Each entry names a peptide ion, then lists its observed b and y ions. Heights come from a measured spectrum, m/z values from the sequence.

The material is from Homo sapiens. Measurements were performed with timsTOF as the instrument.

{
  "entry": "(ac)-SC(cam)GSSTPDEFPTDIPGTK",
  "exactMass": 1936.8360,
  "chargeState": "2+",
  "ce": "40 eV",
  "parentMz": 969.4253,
  "masses": [347.10, 402.23, 515.32, 521.17, 622.21, 630.35, 828.45, 963.34, 1110.40, 1308.50, 1316.64, 1536.62],
  "heights": [91, 95, 85, 100, 89, 89, 51, 46, 61, 89, 86, 64],
  "ion": ["b3", "y4", "y5", "b5", "b6", "y6", "y8", "b9", "b10", "b12", "y12", "b14"]
}

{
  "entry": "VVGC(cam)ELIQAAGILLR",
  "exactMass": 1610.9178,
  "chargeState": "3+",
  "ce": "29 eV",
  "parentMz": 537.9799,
  "masses": [401.29, 416.20, 514.37, 545.24, 571.39, 642.43, 658.32, 713.47, 771.41, 841.53, 899.47, 970.50],
  "heights": [81, 84, 23, 12, 85, 29, 19, 100, 17, 21, 26, 20],
  "ion": ["y3", "b4", "y4", "b5", "y5", "y6", "b6", "y7", "b7", "y8", "b8", "b9"]
}

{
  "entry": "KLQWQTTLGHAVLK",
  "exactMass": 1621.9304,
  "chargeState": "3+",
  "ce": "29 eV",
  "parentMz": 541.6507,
  "masses": [260.20, 284.18, 312.70, 359.27, 369.24, 370.24, 393.22, 419.76, 470.28, 556.32, 567.36, 597.32, 624.38, 627.35, 632.84, 682.38, 684.38, 691.38, 737.47, 738.92, 747.92, 785.43, 838.51, 886.48, 939.56, 999.56, 1056.58, 1067.62, 1253.70, 1264.68],
  "heights": [48, 25, 51, 20, 64, 24, 43, 58, 73, 44, 60, 81, 91, 100, 93, 50, 84, 62, 91, 91, 35, 26, 68, 36, 92, 33, 61, 38, 25, 28],
  "ion": ["y2", "y5^2", "y6^2", "y3", "y7^2", "b3", "b6^2", "y8^2", "y9^2", "b4", "y5", "b10^2", "y6", "y11^2", "b11^2", "b12^2", "b5", "y12^2", "y7", "b13^2", "y13^2", "b6", "y8", "b7", "y9", "b8", "b9", "y10", "y11", "b11"]
}

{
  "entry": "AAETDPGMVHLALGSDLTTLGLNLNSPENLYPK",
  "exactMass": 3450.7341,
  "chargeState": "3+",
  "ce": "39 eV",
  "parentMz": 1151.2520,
  "masses": [244.17, 407.23, 488.20, 520.31, 729.88, 839.91, 860.45, 872.38, 947.48, 997.50, 1026.01, 1061.53, 1082.55, 1130.10, 1139.57, 1174.61, 1196.11, 1253.14, 1288.65, 1296.65, 1450.70, 1482.78, 1523.26, 1571.84, 1604.80],
  "heights": [59, 41, 100, 19, 18, 57, 37, 17, 33, 62, 65, 47, 30, 32, 79, 42, 46, 30, 49, 52, 49, 31, 35, 20, 33],
  "ion": ["y2", "y3", "b5", "y4", "y13^2", "b17^2", "y7", "b9", "y8", "b20^2", "b21^2", "y9", "b22^2", "y21^2", "b23^2", "y10", "b24^2", "b25^2", "y11", "b26^2", "b15", "y28^2", "b30^2", "y14", "b31^2"]
}

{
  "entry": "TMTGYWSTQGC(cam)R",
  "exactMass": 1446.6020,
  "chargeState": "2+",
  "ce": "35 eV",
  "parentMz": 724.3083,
  "masses": [334.14, 335.15, 391.16, 392.17, 520.23, 554.23, 621.28, 708.31, 740.31, 827.34, 894.39, 1057.45, 1114.47, 1215.52],
  "heights": [64, 58, 32, 55, 56, 100, 40, 69, 22, 52, 46, 39, 62, 38],
  "ion": ["b3", "y2", "b4", "y3", "y4", "b5", "y5", "y6", "b6", "b7", "y7", "y8", "y9", "y10"]
}

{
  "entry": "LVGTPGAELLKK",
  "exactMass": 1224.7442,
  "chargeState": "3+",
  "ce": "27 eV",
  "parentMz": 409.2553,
  "masses": [275.21, 388.29, 428.27, 630.42, 701.46, 758.48, 855.53],
  "heights": [58, 68, 89, 59, 83, 66, 100],
  "ion": ["y2", "y3", "y8^2", "y5", "y6", "y7", "y8"]
}

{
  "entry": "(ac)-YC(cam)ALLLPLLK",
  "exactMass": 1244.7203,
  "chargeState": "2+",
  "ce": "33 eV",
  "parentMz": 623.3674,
  "masses": [260.20, 366.11, 437.15, 470.33, 550.23, 583.42, 663.32, 696.50, 776.40, 809.59, 880.62],
  "heights": [73, 91, 97, 100, 97, 100, 63, 89, 75, 87, 67],
  "ion": ["y2", "b2", "b3", "y4", "b4", "y5", "b5", "y6", "b6", "y7", "y8"]
}

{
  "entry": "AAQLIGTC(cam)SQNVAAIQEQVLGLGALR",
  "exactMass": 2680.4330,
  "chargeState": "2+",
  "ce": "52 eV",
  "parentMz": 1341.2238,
  "masses": [288.20, 359.24, 384.22, 416.26, 497.31, 529.35, 586.37, 655.38, 699.45, 798.52, 815.41, 902.44, 1030.50, 1055.62, 1183.68, 1243.61, 1296.76, 1314.65, 1367.80, 1385.68, 1438.84, 1498.77, 1537.91],
  "heights": [60, 50, 70, 97, 49, 100, 97, 38, 77, 50, 54, 58, 47, 38, 67, 60, 86, 57, 18, 65, 27, 43, 52],
  "ion": ["y2", "y3", "b4", "y4", "b5", "y5", "y6", "b7", "y7", "y8", "b8", "b9", "b10", "y10", "y11", "b12", "y12", "b13", "y13", "b14", "y14", "b15", "y15"]
}

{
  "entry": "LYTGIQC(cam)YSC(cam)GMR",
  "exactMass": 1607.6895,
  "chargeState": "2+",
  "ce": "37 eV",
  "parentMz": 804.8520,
  "masses": [277.15, 435.22, 523.21, 548.31, 610.24, 676.37, 773.31, 836.40, 933.34, 1061.40, 1174.48, 1231.50, 1332.55],
  "heights": [55, 59, 14, 51, 40, 76, 79, 39, 100, 72, 37, 21, 24],
  "ion": ["b2", "b4", "y4", "b5", "y5", "b6", "y6", "b7", "y7", "y8", "y9", "y10", "y11"]
}

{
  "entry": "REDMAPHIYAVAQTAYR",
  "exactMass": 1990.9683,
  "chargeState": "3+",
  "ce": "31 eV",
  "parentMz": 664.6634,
  "masses": [338.18, 350.66, 401.18, 409.22, 419.19, 475.73, 510.27, 532.22, 557.26, 578.31, 592.78, 603.26, 638.33, 642.31, 677.83, 700.31, 709.36, 808.43, 837.37, 879.47, 950.45, 1042.53, 1113.51, 1155.62],
  "heights": [71, 62, 49, 55, 75, 100, 43, 58, 73, 77, 81, 59, 42, 60, 33, 28, 58, 59, 36, 52, 43, 57, 47, 45],
  "ion": ["y2", "b6^2", "b3", "y3", "b7^2", "b8^2", "y4", "b4", "b9^2", "y10^2", "b10^2", "b5", "y5", "b11^2", "b12^2", "b6", "y6", "y7", "b7", "y8", "b8", "y9", "b9", "y10"]
}

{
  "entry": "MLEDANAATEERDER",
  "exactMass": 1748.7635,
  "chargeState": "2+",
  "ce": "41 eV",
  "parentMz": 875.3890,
  "masses": [304.16, 560.24, 704.33, 745.32, 816.36, 1046.45, 1446.62, 1575.66],
  "heights": [79, 79, 100, 94, 77, 91, 55, 73],
  "ion": ["y2", "b5", "y5", "b7", "b8", "b10", "b13", "b14"]
}

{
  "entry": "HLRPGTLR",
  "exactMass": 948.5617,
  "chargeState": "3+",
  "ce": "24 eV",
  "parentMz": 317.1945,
  "masses": [288.20, 350.22, 389.25, 406.76, 407.25, 446.27, 504.30, 543.32],
  "heights": [17, 24, 29, 100, 34, 40, 27, 58],
  "ion": ["y2", "y6^2", "y3", "y7^2", "b3", "y4", "b4", "y5"]
}

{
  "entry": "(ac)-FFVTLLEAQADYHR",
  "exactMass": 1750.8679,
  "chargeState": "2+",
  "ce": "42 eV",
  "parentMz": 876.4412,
  "masses": [312.18, 436.22, 475.24, 537.27, 590.27, 650.35, 763.44, 789.36, 860.40, 892.48, 989.44, 1102.53, 1162.61, 1316.66],
  "heights": [81, 61, 36, 88, 88, 56, 36, 39, 36, 67, 100, 58, 78, 52],
  "ion": ["y2", "b3", "y3", "b4", "y4", "b5", "b6", "y6", "y7", "b7", "y8", "y9", "b10", "y11"]
}